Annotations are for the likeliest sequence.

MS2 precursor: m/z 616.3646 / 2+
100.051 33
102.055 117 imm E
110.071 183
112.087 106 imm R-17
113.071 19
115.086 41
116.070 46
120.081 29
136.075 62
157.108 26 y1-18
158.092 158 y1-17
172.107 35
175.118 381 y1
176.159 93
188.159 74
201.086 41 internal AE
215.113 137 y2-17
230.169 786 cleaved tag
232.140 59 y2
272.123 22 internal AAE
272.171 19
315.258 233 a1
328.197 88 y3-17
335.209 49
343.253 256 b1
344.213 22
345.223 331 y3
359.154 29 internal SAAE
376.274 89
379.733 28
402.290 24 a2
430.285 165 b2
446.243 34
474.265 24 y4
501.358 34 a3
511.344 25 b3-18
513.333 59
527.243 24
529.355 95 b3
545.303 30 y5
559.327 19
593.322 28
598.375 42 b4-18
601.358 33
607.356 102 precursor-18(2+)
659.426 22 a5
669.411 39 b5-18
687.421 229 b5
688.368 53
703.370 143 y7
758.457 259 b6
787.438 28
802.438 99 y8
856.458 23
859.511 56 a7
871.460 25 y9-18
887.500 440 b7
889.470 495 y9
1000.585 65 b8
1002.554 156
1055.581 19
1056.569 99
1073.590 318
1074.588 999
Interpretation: [TMT6plex]-ISVSAAELGR
Estimated confidence: 0.99
Next best: none
Modified residues: a TMT 6/10/11-plex tag on the N-terminus | Formula: C50[13C]4H95N14[15N]O17 | Matched intensity: 66% | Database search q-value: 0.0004 | Species: Nematostella vectensis | Measured neutral mass: 1230.715 Da | Order not shown by the fragments: S4-A5

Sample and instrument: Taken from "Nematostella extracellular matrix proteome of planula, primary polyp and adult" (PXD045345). The analysed material came from Nematostella vectensis. The sample: material: decellularized mesoglea (extracellular matrix). Peptides were generated by digestion with trypsin. For these measurements the instrument was Q Exactive.